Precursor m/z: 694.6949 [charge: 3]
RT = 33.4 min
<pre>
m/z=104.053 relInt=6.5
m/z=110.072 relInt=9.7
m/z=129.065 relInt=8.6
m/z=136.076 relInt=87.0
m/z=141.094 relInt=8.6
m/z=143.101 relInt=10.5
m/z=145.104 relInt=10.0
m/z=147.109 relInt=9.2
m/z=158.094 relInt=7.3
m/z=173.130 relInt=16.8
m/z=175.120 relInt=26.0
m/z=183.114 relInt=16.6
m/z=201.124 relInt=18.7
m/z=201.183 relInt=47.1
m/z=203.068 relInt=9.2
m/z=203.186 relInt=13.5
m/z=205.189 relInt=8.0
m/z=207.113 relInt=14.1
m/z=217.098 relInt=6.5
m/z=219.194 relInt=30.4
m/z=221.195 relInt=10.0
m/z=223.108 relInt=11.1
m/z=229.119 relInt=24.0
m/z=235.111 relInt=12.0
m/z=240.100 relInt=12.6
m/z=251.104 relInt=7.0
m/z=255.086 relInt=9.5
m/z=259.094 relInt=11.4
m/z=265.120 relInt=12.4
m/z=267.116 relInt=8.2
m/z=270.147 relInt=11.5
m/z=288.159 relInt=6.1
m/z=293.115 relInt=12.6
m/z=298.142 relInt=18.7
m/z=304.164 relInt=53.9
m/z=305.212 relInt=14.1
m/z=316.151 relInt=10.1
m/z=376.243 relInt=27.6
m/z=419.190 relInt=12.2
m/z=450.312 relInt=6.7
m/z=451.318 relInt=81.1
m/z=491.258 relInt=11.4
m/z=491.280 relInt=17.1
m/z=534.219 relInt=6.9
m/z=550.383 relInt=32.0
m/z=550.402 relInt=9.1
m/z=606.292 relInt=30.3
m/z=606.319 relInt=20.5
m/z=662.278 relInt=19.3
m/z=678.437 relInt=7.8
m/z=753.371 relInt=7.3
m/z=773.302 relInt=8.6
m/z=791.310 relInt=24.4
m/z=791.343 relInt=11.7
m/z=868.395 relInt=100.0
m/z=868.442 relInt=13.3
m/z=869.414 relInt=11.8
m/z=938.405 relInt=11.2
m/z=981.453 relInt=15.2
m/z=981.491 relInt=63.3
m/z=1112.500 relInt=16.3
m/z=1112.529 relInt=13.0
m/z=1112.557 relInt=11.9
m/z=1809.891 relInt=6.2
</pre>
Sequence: [+304.2054]-AN[+0.9840]DFDLMYEQVK[+304.2054] - very high, 99%
PTMs: an iTRAQ 8-plex tag on the N-terminus, deamidation on N2 and an iTRAQ 8-plex tag on K12
Formula: C79[13C]14H144N20[15N]2O29S
Monoisotopic mass: 2081.0601 Da
Precursor mass error: +1.3 ppm
Explained intensity: 40%
Cleavages seen: 10 of 11
Taxon: Arachis hypogaea
Ion assignments:
451.32: y1
550.38: y2
678.44: y3
376.24: b1
491.28: b2
606.29: b3
753.37: b4
868.40: b5
981.49: b6
1112.53: b7
104.05: imm M
136.08: imm Y
305.21: cleaved tag

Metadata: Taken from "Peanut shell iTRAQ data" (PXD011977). The sample was prepared from Arachis hypogaea. Conditions of this sample: run type: fraction series; material: shell; extract: high-pH reversed-phase peptide fraction; itraq channels: mixed treatment conditions. The peptides result from digestion with trypsin. Spectrometer: TripleTOF 5600.